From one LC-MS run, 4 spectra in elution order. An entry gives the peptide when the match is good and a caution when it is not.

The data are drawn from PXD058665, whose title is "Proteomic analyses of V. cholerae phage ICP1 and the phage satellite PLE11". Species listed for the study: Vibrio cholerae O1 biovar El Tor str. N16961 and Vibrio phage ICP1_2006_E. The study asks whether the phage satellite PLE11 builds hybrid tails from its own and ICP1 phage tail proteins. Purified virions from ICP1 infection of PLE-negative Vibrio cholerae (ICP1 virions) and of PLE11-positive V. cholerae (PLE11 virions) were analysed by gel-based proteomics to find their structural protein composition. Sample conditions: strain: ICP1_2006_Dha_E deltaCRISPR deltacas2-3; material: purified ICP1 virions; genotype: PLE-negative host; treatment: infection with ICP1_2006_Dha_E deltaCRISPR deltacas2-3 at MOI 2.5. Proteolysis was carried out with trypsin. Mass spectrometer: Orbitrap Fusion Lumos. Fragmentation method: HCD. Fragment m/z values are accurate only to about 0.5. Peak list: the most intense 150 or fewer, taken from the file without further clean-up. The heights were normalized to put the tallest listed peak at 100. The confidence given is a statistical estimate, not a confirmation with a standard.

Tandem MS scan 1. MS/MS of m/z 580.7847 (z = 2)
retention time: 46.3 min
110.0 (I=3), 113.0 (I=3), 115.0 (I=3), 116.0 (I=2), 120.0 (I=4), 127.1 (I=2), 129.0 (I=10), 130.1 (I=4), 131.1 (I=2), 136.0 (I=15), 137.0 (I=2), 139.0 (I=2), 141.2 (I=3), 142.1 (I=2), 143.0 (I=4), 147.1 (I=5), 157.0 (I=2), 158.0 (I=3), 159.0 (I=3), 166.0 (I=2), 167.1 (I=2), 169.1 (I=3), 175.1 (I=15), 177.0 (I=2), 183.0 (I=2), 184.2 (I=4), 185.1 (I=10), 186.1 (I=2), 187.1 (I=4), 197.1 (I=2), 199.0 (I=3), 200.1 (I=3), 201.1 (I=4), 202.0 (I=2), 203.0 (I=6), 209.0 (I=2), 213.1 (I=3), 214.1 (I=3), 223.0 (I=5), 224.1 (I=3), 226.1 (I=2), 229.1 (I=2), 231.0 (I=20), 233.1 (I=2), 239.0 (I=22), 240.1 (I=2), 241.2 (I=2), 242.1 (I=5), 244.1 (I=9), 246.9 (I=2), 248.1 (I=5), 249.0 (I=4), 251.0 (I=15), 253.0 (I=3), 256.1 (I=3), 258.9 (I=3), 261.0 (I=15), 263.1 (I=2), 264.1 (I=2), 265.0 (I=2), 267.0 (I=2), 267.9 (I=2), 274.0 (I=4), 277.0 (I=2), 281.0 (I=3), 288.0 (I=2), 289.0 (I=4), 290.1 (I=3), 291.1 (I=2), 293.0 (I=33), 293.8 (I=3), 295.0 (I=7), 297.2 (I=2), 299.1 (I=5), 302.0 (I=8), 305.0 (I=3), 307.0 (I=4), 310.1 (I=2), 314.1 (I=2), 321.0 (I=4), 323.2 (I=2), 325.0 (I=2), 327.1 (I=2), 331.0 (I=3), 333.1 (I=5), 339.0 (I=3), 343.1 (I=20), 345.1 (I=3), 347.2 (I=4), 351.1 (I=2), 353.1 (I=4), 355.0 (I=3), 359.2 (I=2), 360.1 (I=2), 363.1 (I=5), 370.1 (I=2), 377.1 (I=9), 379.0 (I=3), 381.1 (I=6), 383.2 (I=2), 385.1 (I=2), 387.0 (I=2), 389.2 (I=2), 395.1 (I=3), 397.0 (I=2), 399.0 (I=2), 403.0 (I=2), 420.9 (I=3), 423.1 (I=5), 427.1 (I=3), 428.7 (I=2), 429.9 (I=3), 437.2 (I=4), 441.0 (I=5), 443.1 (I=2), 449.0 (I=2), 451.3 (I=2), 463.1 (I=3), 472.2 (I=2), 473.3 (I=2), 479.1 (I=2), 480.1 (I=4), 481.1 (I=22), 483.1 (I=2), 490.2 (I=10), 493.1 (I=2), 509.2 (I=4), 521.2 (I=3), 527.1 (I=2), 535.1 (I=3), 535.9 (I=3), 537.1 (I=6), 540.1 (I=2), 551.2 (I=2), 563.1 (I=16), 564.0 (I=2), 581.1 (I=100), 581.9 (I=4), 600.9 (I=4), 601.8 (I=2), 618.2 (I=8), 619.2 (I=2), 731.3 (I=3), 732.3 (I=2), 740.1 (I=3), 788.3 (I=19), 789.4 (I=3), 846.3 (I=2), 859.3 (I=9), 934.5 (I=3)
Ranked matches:
- DDAAGLQISN(+0.98)R 0.98
Fragment ions: {"157.0": "y1-H2O", "158.0": "y1-NH3", "175.1": "y1", "203.0": "a2", "213.1": "b2-H2O", "231.0": "b2", "274.0": "a3", "290.1": "y2", "302.0": "b3", "345.1": "a4", "355.0": "b4-H2O", "360.1": "y3-NH3", "377.1": "y3", "490.2": "y4", "618.2": "y5", "619.2": "y5 iso1", "731.3": "y6", "788.3": "y7", "789.4": "y7 iso1", "859.3": "y8"}

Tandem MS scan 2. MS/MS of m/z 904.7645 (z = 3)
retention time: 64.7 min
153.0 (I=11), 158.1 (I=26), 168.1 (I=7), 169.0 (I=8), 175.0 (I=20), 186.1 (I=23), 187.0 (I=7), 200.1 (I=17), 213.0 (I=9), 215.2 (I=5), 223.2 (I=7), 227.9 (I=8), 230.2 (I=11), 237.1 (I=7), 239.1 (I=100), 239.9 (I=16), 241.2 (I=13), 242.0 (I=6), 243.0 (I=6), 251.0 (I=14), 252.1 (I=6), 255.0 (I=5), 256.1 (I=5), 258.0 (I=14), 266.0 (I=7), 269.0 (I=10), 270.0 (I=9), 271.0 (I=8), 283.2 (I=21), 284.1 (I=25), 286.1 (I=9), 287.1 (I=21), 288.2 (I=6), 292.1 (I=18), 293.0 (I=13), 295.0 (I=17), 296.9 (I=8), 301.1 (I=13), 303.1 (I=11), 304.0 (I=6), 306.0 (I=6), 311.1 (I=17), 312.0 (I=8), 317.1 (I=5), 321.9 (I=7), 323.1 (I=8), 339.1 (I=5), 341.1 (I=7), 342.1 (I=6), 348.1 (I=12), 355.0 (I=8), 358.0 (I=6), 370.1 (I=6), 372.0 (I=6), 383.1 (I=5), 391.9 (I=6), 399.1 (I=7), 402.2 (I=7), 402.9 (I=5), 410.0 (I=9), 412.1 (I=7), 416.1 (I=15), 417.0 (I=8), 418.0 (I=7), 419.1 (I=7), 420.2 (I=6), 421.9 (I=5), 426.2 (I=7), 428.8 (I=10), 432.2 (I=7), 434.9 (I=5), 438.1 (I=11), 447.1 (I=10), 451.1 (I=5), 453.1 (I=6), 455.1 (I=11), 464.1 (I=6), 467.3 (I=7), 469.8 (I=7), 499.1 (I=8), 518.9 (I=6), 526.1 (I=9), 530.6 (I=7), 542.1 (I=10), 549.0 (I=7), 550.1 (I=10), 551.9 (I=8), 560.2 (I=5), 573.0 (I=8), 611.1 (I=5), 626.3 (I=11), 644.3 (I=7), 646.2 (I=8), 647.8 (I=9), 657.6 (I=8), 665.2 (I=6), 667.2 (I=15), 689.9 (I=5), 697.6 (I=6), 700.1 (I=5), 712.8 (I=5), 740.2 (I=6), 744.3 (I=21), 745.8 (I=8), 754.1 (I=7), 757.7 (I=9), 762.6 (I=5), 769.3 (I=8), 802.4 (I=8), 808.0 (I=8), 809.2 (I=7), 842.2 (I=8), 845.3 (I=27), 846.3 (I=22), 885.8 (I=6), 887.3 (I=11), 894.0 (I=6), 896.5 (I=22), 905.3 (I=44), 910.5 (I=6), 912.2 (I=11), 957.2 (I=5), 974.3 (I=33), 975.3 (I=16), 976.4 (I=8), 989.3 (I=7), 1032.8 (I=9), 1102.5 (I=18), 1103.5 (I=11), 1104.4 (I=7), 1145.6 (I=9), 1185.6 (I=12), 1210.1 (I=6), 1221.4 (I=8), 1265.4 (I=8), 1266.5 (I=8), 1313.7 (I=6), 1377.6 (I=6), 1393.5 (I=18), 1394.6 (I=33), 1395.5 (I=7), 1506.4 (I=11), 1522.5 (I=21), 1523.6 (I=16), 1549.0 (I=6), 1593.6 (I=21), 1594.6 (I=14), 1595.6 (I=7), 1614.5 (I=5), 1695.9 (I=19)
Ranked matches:
- NANDGISM(+15.99)AQTAEGAM(+31.99)KETTNILQR 0.85
Fragment ions: {"175.0": "y1", "186.1": "b2", "303.1": "y2", "399.1": "y3-NH3", "416.1": "y3", "744.3": "y6", "845.3": "y7", "912.2": "y16²⁺", "974.3": "y8", "975.3": "y8 iso1", "1102.5": "y9", "1103.5": "y9 iso1", "1265.4": "y10", "1266.5": "y10 iso1", "1393.5": "y12", "1522.5": "y13", "1523.6": "y13 iso1", "1593.6": "y14", "1594.6": "y14 iso1"}

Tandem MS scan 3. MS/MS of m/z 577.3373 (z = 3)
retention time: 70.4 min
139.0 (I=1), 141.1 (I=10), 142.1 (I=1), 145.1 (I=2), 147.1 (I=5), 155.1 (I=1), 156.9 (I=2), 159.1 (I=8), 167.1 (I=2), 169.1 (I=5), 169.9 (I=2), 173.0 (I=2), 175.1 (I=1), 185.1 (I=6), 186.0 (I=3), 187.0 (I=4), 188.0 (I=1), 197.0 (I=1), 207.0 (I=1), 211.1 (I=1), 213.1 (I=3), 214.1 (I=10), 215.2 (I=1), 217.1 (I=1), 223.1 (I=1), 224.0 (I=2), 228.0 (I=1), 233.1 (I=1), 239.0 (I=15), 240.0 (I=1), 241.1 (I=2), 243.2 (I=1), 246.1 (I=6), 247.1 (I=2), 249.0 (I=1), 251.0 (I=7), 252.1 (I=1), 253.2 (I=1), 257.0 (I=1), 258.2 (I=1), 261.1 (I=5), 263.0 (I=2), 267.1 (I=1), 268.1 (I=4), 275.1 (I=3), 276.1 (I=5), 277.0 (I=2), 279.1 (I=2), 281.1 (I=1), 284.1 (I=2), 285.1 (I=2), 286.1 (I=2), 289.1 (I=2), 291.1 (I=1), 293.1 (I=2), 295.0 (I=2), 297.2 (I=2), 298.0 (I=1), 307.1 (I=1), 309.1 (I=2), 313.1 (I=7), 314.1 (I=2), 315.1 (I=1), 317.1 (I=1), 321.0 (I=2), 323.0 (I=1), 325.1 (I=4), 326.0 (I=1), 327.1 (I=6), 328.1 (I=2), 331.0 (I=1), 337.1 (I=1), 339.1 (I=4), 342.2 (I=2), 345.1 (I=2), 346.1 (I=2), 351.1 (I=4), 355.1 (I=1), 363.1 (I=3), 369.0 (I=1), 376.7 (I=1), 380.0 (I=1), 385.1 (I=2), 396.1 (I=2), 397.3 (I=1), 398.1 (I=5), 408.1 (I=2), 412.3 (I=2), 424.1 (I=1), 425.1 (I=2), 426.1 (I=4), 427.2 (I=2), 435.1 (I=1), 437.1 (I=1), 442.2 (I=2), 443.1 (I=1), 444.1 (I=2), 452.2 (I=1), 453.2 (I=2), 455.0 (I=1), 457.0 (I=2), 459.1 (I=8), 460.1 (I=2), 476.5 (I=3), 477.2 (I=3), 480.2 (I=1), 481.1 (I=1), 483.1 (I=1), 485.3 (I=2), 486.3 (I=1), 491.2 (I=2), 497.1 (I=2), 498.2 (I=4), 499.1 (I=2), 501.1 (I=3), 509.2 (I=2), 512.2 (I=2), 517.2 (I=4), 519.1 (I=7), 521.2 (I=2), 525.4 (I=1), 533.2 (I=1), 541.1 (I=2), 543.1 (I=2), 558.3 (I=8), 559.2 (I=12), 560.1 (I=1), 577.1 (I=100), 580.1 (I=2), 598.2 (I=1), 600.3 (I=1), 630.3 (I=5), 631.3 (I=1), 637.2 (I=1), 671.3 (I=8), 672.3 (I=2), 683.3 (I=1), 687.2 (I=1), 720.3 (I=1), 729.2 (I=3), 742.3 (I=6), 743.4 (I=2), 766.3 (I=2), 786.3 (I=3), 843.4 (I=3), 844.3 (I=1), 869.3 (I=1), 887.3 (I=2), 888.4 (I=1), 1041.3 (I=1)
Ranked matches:
- GEFKPAVGTTALVNVVK 0.99
Fragment ions: {"147.1": "y1", "159.1": "a2", "187.0": "b2", "228.0": "y2-H2O", "246.1": "y2", "327.1": "y3-H2O", "345.1": "y3", "442.2": "y4-NH3", "459.1": "y4", "460.1": "y4 iso1", "558.3": "y5", "559.2": "b5", "560.1": "b5 iso1", "630.3": "b6", "631.3": "b6 iso1", "671.3": "y6", "672.3": "y6 iso1", "729.2": "b7", "742.3": "y7", "743.4": "y7 iso1", "786.3": "b8", "843.4": "y8", "844.3": "y8 iso1", "887.3": "b9"}

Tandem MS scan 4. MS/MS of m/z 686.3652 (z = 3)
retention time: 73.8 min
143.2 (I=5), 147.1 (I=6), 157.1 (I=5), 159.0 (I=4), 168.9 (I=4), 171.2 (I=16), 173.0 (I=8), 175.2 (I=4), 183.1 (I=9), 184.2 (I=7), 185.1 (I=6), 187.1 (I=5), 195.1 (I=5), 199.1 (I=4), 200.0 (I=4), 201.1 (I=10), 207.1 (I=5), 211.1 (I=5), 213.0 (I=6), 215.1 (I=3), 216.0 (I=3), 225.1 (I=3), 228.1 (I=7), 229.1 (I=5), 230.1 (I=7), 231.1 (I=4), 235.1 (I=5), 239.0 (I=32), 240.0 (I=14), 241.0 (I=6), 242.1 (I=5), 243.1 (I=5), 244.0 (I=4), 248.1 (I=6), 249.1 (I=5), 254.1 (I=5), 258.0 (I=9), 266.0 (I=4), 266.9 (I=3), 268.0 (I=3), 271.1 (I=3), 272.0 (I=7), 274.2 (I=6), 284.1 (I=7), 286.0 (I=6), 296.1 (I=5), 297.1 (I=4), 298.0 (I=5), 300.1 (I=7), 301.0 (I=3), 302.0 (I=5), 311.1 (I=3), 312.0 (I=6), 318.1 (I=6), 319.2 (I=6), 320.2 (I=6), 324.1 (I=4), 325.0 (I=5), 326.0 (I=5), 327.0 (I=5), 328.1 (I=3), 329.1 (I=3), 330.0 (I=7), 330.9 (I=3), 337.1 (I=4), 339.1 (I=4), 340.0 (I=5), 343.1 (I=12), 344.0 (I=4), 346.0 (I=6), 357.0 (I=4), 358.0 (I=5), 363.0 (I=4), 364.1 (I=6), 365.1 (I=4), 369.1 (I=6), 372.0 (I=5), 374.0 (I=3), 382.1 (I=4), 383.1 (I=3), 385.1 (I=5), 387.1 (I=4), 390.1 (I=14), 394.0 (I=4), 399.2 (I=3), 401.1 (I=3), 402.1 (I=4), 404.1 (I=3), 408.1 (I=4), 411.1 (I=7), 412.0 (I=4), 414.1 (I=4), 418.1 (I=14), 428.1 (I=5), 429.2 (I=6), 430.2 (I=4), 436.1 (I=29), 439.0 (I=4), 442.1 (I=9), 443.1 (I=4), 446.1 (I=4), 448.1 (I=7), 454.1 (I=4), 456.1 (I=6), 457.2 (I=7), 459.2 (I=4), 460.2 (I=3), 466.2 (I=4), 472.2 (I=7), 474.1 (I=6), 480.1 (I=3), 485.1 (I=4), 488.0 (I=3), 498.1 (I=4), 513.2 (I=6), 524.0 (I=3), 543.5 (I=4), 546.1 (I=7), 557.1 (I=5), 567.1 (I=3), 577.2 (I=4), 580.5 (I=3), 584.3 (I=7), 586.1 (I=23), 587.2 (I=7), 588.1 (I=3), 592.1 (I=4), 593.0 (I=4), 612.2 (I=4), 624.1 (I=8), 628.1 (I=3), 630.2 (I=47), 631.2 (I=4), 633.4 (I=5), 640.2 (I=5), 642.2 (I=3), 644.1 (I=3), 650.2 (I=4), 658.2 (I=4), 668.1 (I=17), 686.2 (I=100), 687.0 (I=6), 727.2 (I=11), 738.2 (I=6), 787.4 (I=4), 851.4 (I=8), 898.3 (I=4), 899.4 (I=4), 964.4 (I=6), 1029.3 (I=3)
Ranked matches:
- VAETTSFGGNKLLNGTFATK with an M+1 precursor 0.70
- VAETTSFGGN(+0.98)KLLNGTFATK 0.20
A deamidated peptide is hard to tell from a heavier isotope of the unmodified one.
Fragment ions, taking the likeliest candidate: {"147.1": "y1", "171.2": "b2", "248.1": "y2", "300.1": "b3", "401.1": "b4", "466.2": "y4", "567.1": "y5", "738.2": "y7", "851.4": "y8"}